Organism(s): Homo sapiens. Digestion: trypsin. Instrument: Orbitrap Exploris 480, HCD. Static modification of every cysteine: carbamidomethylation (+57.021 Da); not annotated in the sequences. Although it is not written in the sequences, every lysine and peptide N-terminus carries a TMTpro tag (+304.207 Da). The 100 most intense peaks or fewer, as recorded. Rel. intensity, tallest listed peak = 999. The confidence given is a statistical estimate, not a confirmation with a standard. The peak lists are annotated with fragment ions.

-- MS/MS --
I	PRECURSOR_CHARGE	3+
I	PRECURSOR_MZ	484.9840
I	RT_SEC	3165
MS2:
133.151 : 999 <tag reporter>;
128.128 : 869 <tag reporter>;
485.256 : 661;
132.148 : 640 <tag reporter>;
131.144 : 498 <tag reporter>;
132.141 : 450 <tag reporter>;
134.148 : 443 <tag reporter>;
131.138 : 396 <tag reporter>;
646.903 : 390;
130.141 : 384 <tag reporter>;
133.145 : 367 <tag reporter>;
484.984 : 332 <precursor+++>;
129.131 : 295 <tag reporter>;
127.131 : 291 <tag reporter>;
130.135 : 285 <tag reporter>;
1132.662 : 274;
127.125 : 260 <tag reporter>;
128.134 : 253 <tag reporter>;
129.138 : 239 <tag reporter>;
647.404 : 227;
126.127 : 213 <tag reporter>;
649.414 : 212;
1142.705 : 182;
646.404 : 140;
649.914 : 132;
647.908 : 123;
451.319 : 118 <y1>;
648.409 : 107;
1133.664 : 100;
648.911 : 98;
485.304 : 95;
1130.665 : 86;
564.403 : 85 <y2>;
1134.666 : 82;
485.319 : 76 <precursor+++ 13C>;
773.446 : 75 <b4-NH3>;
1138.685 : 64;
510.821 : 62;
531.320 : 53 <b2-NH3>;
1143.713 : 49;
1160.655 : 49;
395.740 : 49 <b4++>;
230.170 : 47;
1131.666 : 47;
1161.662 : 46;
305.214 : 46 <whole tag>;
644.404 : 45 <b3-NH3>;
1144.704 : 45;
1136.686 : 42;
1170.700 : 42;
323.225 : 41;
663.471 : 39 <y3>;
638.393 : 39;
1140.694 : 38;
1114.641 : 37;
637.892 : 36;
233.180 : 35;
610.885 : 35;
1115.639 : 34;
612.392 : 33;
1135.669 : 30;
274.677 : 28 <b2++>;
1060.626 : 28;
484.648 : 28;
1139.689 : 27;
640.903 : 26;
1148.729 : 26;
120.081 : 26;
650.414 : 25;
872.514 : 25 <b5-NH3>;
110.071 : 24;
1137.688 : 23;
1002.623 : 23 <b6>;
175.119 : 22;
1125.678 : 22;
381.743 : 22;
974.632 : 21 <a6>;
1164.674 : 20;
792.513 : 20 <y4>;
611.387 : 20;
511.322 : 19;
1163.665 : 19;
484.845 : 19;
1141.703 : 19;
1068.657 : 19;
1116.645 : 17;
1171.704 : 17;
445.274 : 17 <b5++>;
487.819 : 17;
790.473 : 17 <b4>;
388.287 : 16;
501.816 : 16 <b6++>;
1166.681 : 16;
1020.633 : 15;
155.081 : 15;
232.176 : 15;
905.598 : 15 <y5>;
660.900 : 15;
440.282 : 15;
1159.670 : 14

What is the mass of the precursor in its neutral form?
The m/z less the proton mass (1.00728), all multiplied by 3, is 1451.930 Da.

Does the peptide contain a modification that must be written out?
No modifications to list.

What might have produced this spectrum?
SRIEVLK
Confidence: 99%
Close rivals: n/a

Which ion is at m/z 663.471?
Ion y3 is the peak at m/z 663.471: the last 3 residues (VLK), charge 1+.

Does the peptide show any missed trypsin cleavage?
The missed-cleavage count is 1, with no cut after R2.

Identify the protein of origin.
Fibrinogen alpha chain (FGA, P02671), residues 136 to 142.

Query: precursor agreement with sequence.
With a calculated m/z of 484.9846, the error comes to -1.3 ppm.